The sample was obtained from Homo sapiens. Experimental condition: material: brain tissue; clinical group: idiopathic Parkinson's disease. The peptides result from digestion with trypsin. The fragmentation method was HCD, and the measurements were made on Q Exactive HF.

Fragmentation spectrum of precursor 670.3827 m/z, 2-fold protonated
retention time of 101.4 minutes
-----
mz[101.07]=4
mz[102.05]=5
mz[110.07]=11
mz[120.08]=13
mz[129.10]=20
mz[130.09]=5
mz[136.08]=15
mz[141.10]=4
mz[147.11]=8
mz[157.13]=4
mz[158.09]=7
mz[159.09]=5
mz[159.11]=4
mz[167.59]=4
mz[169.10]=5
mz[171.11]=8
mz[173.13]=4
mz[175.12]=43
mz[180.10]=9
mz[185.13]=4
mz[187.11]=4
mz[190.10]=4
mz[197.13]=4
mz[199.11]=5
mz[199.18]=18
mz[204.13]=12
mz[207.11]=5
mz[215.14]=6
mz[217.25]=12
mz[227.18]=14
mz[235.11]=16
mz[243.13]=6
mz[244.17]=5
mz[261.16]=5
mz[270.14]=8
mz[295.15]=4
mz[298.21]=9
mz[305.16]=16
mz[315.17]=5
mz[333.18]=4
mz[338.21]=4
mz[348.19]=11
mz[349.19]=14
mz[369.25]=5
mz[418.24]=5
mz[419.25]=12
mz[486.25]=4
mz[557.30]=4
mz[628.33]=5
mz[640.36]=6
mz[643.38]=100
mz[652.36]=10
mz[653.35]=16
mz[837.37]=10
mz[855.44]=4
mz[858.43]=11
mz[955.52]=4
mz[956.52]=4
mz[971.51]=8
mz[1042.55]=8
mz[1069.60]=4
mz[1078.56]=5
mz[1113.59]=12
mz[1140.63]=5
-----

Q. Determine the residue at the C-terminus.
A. That is lysine (K).

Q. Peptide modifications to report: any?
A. No, none to report.

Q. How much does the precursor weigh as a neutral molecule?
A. 1338.751 Da. Working: subtract the proton mass 1.00728 from the m/z, then multiply by 2.

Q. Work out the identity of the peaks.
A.
  147.11 y1
  244.17 y2
  858.43 y7
  971.51 y8
  1042.55 y9
  1113.59 y10
  557.30 y10²⁺
  227.18 b2
  298.21 b3
  369.25 b4
  129.10 y1-H2O
  130.09 y1-NH3
  199.18 a2

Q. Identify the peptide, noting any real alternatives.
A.
- LLAAIDDIDRPK (firm)

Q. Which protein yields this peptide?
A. Syndetin (VPS50, Q96JG6), residues 952 to 963.

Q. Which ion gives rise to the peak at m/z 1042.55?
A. It is y9 at m/z 1042.55: the last 9 residues (AIDDIDRPK), charge 1+.

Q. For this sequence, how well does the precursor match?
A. By calculation the m/z is 670.3826, which means an error of +0.1 ppm.

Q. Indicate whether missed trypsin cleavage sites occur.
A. The peptide contains none.